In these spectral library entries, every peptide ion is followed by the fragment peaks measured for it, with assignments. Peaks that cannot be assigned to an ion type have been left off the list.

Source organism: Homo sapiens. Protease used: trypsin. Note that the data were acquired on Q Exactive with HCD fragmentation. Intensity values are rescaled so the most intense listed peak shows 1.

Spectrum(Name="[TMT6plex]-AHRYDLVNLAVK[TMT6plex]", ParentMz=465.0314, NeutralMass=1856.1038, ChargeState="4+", peak_mz=np.array([136.0755, 230.1700, 289.1736, 291.4901, 297.6878, 301.2076, 376.2754, 428.2192, 436.7319, 475.3437, 484.7610, 493.2726, 542.8080, 546.3811, 591.3189, 599.8296, 656.3738, 855.4242, 872.4534, 1198.6510]), height=np.array([0.028, 0.337, 0.016, 0.030, 0.028, 0.014, 0.744, 0.120, 0.626, 0.537, 0.039, 0.254, 0.234, 0.143, 0.045, 1.000, 0.062, 0.033, 0.036, 0.044]), annotation=["imm(Y)", "cleaved tag", "b3-NH3²⁺", "b5³⁺", "b3²⁺", "b1", "y1", "b5-NH3²⁺", "b5²⁺", "y2", "b6-NH3²⁺", "b6²⁺", "b7²⁺", "y3", "b8-NH3²⁺", "b8²⁺", "b9²⁺", "b5-NH3", "b5", "b8"])
Match confidence: 0.99

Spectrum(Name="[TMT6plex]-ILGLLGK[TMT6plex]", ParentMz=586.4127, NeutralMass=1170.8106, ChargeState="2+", peak_mz=np.array([230.1701, 284.1964, 315.2594, 343.2542, 376.2756, 428.3437, 433.2974, 456.3383, 513.3596, 546.3812, 598.4482, 626.4442, 659.4644, 711.5343, 716.4868, 739.5276, 796.5517, 829.5711]), height=np.array([1.000, 0.030, 0.374, 0.483, 0.230, 0.034, 0.322, 0.253, 0.266, 0.264, 0.117, 0.267, 0.067, 0.030, 0.336, 0.119, 0.038, 0.390]), annotation=["cleaved tag", "internal LGL", "a1", "b1", "y1", "a2", "y2", "b2", "b3", "y3", "a4", "b4", "y4", "a5", "y5", "b5", "b6", "y6"])
Match confidence: 0.99

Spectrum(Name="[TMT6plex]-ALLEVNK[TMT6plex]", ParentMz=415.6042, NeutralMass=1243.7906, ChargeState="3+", peak_mz=np.array([214.1184, 230.1699, 273.2120, 301.2071, 359.2468, 376.2751, 386.2959, 473.2909, 490.3183, 499.3797, 527.3751, 572.3608, 589.3862, 628.4222, 656.4173, 700.4182, 701.3992, 718.4294]), height=np.array([0.012, 0.623, 0.185, 0.656, 0.013, 0.536, 0.210, 0.200, 1.000, 0.144, 0.960, 0.034, 0.181, 0.208, 0.788, 0.058, 0.017, 0.017]), annotation=["internal VN", "cleaved tag", "a1", "b1", "y1-NH3", "y1", "a2", "y2-NH3", "y2", "a3", "b3", "y3-NH3", "y3", "a4", "b4", "y4-H2O", "y4-NH3", "y4"])
Match confidence: 0.95

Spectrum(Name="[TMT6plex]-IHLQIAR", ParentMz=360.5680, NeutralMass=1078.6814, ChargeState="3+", peak_mz=np.array([157.1336, 158.0925, 175.1189, 185.1286, 214.1553, 223.1555, 229.1296, 230.1701, 240.6601, 242.1499, 246.1558, 251.1496, 313.1865, 315.2594, 342.2140, 343.2542, 369.2241, 409.2565, 452.3185, 469.2889, 470.2719, 480.3130, 487.2987, 565.4013, 593.3966, 600.3834, 737.4411]), height=np.array([0.011, 0.124, 0.404, 0.016, 0.075, 0.034, 0.180, 0.626, 0.139, 0.118, 0.160, 0.014, 0.012, 0.480, 0.048, 1.000, 0.045, 0.012, 0.198, 0.093, 0.285, 0.672, 0.381, 0.030, 0.046, 0.117, 0.037]), annotation=["internal IA-CO", "y1-NH3", "y1", "internal IA", "internal LQ-CO", "internal HL-CO", "y2-NH3", "cleaved tag", "b2²⁺", "internal LQ", "y2", "internal HL", "internal QIA", "a1", "y3-NH3", "b1", "y6²⁺", "b5-NH3²⁺", "a2", "y4-H2O", "y4-NH3", "b2", "y4", "a3", "b3", "y5", "y6"])
Match confidence: 0.95